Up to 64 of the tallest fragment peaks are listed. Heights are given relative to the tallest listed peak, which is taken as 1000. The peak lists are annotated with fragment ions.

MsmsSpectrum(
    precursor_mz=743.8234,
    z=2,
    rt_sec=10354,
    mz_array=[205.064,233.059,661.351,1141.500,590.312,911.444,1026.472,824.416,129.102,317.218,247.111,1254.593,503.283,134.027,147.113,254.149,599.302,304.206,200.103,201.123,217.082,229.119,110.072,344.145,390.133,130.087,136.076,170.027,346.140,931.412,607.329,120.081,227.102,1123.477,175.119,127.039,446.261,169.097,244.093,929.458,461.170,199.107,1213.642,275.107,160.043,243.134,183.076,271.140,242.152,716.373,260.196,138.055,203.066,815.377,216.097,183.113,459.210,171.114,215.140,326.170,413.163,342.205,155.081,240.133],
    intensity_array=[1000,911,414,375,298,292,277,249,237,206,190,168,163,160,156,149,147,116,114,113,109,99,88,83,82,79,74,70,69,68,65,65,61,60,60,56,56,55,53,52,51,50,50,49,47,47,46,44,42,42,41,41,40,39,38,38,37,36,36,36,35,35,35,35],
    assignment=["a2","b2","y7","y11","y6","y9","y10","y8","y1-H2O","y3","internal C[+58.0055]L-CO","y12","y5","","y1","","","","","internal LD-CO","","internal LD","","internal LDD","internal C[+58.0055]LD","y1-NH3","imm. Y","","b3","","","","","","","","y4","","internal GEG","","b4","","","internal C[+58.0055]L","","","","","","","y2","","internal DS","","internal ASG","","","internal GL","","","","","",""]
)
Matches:
  AC[+58.0055]LDDSYASGEGLK, probability 99%
Modified residues: carboxymethylation on C2 | Elemental formula: C61H95N15O26S | Theoretical neutral mass: 1485.6293 Da | Mass error: +2.0 ppm | Matched intensity: 73% | Bonds covered: 12 of 13 | Precursor neutral mass: 1485.632 Da | Order not fixed by the main ion series: A1-C2

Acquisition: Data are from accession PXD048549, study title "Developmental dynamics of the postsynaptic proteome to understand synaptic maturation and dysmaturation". The study's record names Callithrix jacchus and Mus musculus. The study tracks how the protein composition of the postsynaptic density changes during brain development in mice (2 to 12 weeks) and common marmosets (0 to 24 months) using label-free proteomics of purified postsynaptic density fractions. This dataset holds a single marmoset brain run, so it supports no within-dataset comparison. Sample conditions: health: normal; time: adult; extract: postsynaptic density fraction. The proteins underwent trypsin digestion. Fragment spectra were generated by HCD and measured on Q Exactive HF-X.